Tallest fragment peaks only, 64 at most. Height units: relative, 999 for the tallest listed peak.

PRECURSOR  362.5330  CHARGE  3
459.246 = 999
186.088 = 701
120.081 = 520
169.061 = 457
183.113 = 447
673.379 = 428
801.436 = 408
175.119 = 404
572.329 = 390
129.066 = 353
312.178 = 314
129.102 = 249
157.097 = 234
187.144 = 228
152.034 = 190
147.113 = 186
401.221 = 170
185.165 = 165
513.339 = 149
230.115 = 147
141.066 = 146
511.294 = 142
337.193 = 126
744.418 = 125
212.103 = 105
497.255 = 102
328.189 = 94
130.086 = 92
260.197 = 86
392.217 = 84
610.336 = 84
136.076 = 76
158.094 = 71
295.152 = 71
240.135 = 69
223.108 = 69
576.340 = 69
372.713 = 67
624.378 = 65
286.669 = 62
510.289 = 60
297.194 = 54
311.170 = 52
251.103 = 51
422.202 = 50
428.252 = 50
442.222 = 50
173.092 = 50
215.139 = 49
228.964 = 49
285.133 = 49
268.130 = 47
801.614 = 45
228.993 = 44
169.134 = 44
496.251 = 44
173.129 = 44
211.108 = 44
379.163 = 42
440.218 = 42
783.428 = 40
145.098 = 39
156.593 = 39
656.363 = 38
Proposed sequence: GQVGATIFHR (prob. 99%)
Modified residues: none | Elemental formula: C48H76N16O13 | Theoretical neutral mass: 1084.5778 Da | Error: -0.6 ppm | Backbone bonds with an ion: 8 of 9 | Observed mass: 1084.577 Da | Residues whose order the peaks leave open: G1-Q2
Fragment ions: y3+ 459.246 | b2+ 186.088 | F immonium 120.081 | b2-NH3+ 169.061 | y5+ 673.379 | y7+ 801.436 | y1+ 175.119 | y4+ 572.329 | int GA 129.066 | y2+ 312.178 | int VG-CO 129.102 | int VG 157.097 | int TI-CO 187.144 | y7++ 401.221 | int GAT 230.115 | y5++ 337.193 | y6+ 744.418 | int GAT-H2O 212.103 | y5-H2O++ 328.189 | y7-H2O++ 392.217 | a2+ 158.094 | y2-NH3+ 295.152 | y6++ 372.713 | y4++ 286.669 | y3-NH3+ 442.222 | int AT 173.092 | int TI 215.139 | int FH 285.133 | b3-NH3+ 268.130 | b6-H2O+ 496.251 | y7-H2O+ 783.428 | int AT-CO 145.098 | y2++ 156.593

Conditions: Conditions of this sample: organism: Metallosphaera javensis and Candidatus Micrarchaeota ARM-1; material: whole cells; treatment: co-culture with symbiont ARM-1. Enzyme: trypsin. Recorded with HCD fragmentation (instrument: Orbitrap Exploris 480).